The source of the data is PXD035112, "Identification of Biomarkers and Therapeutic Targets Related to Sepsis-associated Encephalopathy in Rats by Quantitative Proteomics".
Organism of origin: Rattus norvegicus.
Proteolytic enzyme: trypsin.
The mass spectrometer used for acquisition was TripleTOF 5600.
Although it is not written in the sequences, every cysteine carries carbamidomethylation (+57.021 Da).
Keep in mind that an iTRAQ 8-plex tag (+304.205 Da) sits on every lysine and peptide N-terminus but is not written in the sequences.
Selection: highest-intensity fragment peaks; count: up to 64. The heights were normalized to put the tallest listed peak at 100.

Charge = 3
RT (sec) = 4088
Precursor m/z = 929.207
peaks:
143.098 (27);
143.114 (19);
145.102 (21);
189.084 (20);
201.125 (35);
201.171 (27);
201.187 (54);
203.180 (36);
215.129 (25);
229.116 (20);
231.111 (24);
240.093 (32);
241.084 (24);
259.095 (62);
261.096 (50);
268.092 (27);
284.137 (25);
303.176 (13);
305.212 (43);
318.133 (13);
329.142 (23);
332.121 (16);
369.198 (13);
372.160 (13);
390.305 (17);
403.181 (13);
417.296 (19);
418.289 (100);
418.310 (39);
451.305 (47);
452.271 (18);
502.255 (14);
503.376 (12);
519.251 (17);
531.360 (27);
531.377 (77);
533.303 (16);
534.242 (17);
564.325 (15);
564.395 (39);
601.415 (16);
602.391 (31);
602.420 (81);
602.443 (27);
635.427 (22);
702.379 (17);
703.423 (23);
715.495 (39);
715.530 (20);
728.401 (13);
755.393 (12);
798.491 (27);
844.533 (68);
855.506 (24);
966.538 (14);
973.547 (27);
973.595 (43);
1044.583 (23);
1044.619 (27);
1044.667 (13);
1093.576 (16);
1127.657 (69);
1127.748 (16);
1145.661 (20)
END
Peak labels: 451.305 -> y1 | 564.395 -> y2 | 635.427 -> y3 | 798.491 -> y4 | 855.506 -> y5 | 418.289 -> b1 | 531.377 -> b2 | 602.420 -> b3 | 715.495 -> b4 | 844.533 -> b5 | 973.595 -> b6 | 1044.619 -> b7 | 1145.661 -> b8 | 966.538 -> y6-17 | 755.393 -> y11-18^2 | 1127.657 -> b8-18 | 390.305 -> a1 | 503.376 -> a2 | 305.212 -> tag ion
Peptide candidates:
* LLALEEATLSTDLQQGYALK (confidence 99%)
Theoretical neutral mass: 2784.5734 Da; Explained intensity: 43%; Cleavages seen: 13 of 19; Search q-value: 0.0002; From protein: E3 ubiquitin-protein ligase UBR4 (Ubr4, Q2TL32); Position in protein: 4231-4250; Neutral mass: 2784.599 Da; Residues whose order the peaks leave open: L9-Q15